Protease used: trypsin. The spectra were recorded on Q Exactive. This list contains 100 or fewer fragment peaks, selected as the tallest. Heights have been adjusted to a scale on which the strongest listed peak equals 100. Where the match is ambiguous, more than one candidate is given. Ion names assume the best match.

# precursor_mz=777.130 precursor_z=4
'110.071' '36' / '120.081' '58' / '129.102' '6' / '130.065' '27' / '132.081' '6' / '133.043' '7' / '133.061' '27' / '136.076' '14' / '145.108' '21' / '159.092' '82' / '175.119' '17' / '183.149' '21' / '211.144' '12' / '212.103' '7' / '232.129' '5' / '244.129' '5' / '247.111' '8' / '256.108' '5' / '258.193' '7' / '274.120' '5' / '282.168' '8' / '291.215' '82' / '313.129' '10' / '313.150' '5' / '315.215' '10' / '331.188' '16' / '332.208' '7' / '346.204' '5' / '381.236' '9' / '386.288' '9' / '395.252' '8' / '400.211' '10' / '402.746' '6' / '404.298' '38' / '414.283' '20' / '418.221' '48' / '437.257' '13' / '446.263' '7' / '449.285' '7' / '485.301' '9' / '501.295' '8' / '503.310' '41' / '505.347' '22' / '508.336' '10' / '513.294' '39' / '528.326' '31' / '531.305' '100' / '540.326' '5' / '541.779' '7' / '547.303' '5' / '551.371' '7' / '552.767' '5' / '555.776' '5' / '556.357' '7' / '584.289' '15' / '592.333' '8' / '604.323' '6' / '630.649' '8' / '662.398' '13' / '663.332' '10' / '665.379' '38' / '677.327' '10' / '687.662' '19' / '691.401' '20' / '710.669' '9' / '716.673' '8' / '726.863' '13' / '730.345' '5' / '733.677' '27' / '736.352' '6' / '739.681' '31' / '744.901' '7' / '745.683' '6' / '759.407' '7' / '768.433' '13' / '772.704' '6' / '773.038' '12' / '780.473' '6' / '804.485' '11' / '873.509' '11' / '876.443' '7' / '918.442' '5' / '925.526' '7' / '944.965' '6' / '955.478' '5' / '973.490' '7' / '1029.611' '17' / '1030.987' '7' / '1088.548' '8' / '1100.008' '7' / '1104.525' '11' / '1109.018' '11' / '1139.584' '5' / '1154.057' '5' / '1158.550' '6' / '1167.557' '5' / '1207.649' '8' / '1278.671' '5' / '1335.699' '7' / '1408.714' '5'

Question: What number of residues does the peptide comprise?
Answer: It contains 28 residues.

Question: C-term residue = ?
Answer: N (asparagine).

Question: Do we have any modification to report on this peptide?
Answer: Modified: yes (an iTRAQ 4-plex tag on the N-terminus and carbamidomethylation on C8).

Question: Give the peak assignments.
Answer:
W immonium	159.09
H immonium	110.07
b4	528.33
y1	133.06
intact tag	145.11
b3	414.28
b18 3+	687.66
b10 2+	584.29
b12 2+	726.86
b20-H2O 2+	1109.02
b2	315.22
b11 2+	677.33
a3	386.29
b19 3+	716.67
b15 2+	876.44
b18 2+	1030.99
C(cam) immonium	133.04
b8	973.49
b1	258.19
b21-H2O 2+	1158.55
b20 3+	745.68
b16 2+	944.97
int(SGV)	244.13
b8-H2O	955.48
b9 2+	555.78
y2	232.13
int(NPT)	313.15

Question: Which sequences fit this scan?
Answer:
1. (+144.10)-LGVNPTSC(+57.02)HGWVLGEHGDSSVPIWSGVN (prob. 0.99)